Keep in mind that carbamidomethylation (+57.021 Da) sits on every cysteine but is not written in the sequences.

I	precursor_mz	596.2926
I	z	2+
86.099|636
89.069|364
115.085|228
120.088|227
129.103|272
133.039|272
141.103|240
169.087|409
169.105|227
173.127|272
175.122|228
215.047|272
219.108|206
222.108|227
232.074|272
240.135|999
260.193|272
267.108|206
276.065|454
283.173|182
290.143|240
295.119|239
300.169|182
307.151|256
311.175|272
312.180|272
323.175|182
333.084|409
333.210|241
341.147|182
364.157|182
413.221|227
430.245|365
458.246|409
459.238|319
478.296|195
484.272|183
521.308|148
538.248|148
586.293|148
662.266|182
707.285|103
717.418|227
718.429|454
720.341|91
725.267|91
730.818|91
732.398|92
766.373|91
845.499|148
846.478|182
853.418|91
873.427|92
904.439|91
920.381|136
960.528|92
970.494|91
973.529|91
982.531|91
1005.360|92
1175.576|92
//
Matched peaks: y2 at 260.193 | y4 at 478.296 | y7 at 717.418 | y9 at 845.499 | y10 at 960.528 | b2 at 232.074 | immonium L/I at 86.099
Suggested sequence: ACDGAPAAAFLK, probability 90%
Elemental formula: C52H82N14O16S
Theoretical neutral mass: 1190.5754 Da
Bonds covered: 5 of 11
Protein match: Dihydrolipoyllysine-residue acetyltransferase component of acetoin cleaving system (acoC, O31550)
Protein's organism: Bacillus subtilis
Measured neutral mass: 1190.571 Da
Order not shown by the fragments: A1-C2, G4-A5, P6-A8, A9-F10, L11-K12

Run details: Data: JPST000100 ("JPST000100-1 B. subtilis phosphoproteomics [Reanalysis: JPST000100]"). Source species: Bacillus subtilis. The sample: extract: phosphopeptide enrichment. Peptides were generated by digestion with trypsin. Run on TripleTOF 5600.